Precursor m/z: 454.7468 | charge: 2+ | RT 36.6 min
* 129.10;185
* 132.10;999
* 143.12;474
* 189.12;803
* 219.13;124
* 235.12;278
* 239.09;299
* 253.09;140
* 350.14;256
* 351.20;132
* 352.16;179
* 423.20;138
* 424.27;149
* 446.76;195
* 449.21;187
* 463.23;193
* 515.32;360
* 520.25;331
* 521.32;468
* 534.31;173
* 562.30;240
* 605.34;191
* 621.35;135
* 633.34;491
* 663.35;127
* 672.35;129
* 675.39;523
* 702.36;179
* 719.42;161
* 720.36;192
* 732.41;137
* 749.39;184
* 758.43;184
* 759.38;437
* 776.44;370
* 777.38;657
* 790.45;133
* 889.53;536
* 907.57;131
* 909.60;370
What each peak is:
  132.10 y1
  189.12 y2
  463.23 b4
  562.30 b5
  633.34 b6
  777.38 b8
  759.38 b8-H2O
  534.31 a5
  605.34 a6
  749.39 a8
  350.14 internal PHD
  352.16 internal HDV
  423.20 internal HDVA
  449.21 internal PHDV
  520.25 internal PHDVA
First choice: LPHDVASGL
ID confidence: near certain
Lower-ranked matches: none
Modifications: none; Molecular formula: C40H65N11O13; Mass error: +3.0 ppm; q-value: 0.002; Protein's organism: Homo sapiens; Neutral mass: 907.479 Da; Order not fixed by the main ion series: L1-D4

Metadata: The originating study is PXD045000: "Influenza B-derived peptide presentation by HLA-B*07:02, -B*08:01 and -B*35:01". This sample is of Homo sapiens origin. Conditions of this sample: strain: C1R.B*07:02; material: B-lymphoblastoid cells; genotype: transfected with HLA-B*07:02; treatment: uninfected; extract: HLA class I peptides immunopurified with W6/32 antibody; fraction: pool 4. Measurement was carried out with no protease digestion. What were the spectra measured on? Q Exactive.